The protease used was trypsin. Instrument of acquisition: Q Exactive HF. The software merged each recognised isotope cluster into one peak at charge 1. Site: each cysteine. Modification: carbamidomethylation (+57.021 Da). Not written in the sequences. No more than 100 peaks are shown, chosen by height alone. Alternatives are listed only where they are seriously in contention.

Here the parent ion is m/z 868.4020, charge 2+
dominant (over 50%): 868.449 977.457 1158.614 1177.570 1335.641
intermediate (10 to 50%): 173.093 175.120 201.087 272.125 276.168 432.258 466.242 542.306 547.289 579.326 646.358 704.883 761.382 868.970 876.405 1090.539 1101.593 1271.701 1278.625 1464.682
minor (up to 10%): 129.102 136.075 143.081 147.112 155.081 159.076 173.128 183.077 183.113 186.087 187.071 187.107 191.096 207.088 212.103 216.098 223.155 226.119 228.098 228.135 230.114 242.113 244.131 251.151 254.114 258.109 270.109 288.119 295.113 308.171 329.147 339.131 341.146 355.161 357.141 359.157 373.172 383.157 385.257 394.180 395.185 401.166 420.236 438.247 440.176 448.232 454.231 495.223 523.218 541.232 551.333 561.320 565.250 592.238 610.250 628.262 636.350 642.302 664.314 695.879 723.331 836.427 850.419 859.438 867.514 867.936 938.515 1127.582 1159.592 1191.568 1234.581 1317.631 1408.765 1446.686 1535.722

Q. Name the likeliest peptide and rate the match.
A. EAAEGTSITDDVDGVTR [very strong, 99%]

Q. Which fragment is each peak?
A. 143.08 (int(AA)), 159.08 (int(GT)), 173.09 (a2), 175.12 (y1), 183.08 (b2-H2O), 187.07 (int(EG)), 201.09 (b2), 244.13 (a3), 254.11 (b3-H2O), 258.11 (int(AEG)), 270.11 (int(EGT-H2O)), 272.13 (b3), 276.17 (y2), 288.12 (int(EGT)), 329.15 (int(AAEG)), 359.16 (int(AEGT)), 373.17 (a4), 383.16 (b4-H2O), 401.17 (b4), 432.26 (y4), 440.18 (b5-H2O), 541.23 (b6-H2O), 547.29 (y5), 628.26 (b7-H2O), 646.36 (y6), 761.38 (y7), 876.41 (y8), 977.46 (y9), 1090.54 (y10), 1177.57 (y11), 1278.63 (y12), 1317.63 (y13-H2O), 1335.64 (y13), 1446.69 (y14-H2O), 1464.68 (y14), 1535.72 (y15)

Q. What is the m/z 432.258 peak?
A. The ion y4 gives the peak at m/z 432.258; it corresponds to the last 4 residues (GVTR), charge 1+.